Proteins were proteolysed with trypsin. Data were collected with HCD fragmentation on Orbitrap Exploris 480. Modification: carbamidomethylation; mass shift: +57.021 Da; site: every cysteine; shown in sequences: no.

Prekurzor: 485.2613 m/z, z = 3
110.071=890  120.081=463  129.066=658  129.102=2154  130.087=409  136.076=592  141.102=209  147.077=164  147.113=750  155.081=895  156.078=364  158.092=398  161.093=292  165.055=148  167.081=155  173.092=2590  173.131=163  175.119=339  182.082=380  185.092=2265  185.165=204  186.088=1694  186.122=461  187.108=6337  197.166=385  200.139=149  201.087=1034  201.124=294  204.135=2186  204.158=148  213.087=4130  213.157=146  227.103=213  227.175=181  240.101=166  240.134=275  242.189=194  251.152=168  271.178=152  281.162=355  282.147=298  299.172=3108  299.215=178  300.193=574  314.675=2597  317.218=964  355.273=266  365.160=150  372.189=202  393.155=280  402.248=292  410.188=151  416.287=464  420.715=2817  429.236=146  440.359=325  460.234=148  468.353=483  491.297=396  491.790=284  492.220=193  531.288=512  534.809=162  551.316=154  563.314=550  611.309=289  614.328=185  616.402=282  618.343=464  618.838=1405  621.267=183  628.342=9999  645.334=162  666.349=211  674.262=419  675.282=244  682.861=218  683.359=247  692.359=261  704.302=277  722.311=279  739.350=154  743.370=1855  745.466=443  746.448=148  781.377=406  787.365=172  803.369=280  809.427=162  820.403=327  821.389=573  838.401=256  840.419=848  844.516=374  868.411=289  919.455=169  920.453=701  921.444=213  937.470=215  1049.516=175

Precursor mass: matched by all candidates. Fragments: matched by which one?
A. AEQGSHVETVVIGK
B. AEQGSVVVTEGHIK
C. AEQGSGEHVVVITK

Choose A, AEQGSHVETVVIGK.

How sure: 99%
Fragment annotation: 147.113 is y1, 204.135 is y2, 317.218 is y3, 416.287 is y4, 616.402 is y6, 844.516 is y8, 491.297 is y9²⁺, 534.809 is y10²⁺, 563.314 is y11²⁺, 201.087 is b2, 129.102 is y1-H2O, 130.087 is y1-NH3, 186.122 is y2-H2O, 187.108 is y2-NH3, 300.193 is y3-NH3, 618.343 is y12-H2O²⁺, 618.838 is y12-NH3²⁺, 682.861 is y13-H2O²⁺, 683.359 is y13-NH3²⁺, 645.334 is b13-H2O²⁺, 173.092 is a2, 429.236 is int(VETV), 110.071 is H immonium